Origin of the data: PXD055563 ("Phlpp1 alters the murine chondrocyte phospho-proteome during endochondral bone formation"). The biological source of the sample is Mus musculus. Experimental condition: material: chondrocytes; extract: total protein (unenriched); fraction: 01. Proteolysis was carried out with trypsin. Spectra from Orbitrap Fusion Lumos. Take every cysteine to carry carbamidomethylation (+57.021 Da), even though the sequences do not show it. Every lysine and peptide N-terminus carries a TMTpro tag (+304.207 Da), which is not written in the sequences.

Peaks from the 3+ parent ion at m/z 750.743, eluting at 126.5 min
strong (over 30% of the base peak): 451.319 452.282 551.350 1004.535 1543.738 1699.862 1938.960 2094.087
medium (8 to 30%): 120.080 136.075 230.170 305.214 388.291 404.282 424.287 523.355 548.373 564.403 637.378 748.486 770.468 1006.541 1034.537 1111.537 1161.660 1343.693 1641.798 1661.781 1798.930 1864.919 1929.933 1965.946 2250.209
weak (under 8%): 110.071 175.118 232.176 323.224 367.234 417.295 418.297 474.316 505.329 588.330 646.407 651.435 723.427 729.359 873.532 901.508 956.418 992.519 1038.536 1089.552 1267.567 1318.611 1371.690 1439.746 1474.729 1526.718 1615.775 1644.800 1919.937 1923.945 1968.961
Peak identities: 120.080 (imm F), 136.075 (imm Y), 305.214 (whole tag), 424.287 (a(1)), 451.319 (y(1)), 452.282 (b(1)), 523.355 (a(2)), 551.350 (b(2)), 564.403 (y(2)), 651.435 (y(3)), 748.486 (y(4)), 1111.537 (b(6)), 1343.693 (a(8)), 1371.690 (b(8)), 1439.746 (y(9)), 1699.862 (y(11)), 1798.930 (y(12)), 2250.209 (prec)
Peptide: FVPYYDLFMPSLK with a sodium ion in place of a proton (+21.982 Da) (unlocalised)
Reliability: 90%
Other contenders: -
Protein: Importin-5 (Ipo5, Q8BKC5)
Precursor neutral mass: 2249.207 Da